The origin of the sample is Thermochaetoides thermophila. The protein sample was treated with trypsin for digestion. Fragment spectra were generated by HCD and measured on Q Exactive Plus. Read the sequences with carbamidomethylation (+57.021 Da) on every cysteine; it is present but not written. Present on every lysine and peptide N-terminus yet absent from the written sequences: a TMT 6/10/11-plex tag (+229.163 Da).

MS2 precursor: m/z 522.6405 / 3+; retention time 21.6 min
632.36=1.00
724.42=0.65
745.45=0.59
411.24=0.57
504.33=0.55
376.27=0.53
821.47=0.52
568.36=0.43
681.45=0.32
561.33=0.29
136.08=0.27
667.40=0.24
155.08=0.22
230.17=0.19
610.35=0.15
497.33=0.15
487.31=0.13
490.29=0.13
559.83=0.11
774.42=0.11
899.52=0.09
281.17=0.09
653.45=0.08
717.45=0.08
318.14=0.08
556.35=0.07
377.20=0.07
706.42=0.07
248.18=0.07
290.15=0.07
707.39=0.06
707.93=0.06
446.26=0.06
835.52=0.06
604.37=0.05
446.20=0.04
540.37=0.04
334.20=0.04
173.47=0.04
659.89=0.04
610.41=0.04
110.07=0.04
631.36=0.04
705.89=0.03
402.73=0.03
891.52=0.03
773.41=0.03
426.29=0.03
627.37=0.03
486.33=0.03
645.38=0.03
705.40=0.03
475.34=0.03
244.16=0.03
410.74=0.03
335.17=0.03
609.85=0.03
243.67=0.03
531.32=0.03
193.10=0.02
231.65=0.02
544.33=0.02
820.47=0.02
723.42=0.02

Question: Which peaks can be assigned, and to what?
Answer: {"y1+ +K": 376.27, "y2+ +Q": 504.33, "y3+ +Y": 667.40, "y3++": 334.20, "y4+ +G": 724.42, "y5+ +P": 821.47, "y5++": 411.24, "b1+ +M[+15.9949]": 377.20, "b2+ +L": 490.29, "b3+ +A": 561.33, "b4+ +A": 632.36, "b5+ +L": 745.45, "b7+ +PG": 899.52, "y2-H2O+": 486.33, "y2-NH3+": 487.31, "y2-NH3++": 244.16, "y4-NH3+": 707.39, "y5-NH3++": 402.73, "b2-CH4SO+": 426.29, "b3-CH4SO+": 497.33, "b4-CH4SO+": 568.36, "b5-CH4SO+": 681.45, "b7-CH4SO+": 835.52, "a4+": 604.37, "a5+": 717.45, "int PG": 155.08, "int PGY": 318.14, "int PGYQ": 446.20, "imm Y": 136.08, "intact tag": 230.17}

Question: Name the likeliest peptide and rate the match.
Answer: M[+15.9949]LAALPGYQK
Conf.: 99%

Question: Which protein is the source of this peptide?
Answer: t-SNARE coiled-coil homology domain-containing protein (CTHT_0048070, G0SAW9, Chaetomium thermophilum), residues 91 to 100.

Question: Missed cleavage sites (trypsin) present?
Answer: No missed sites.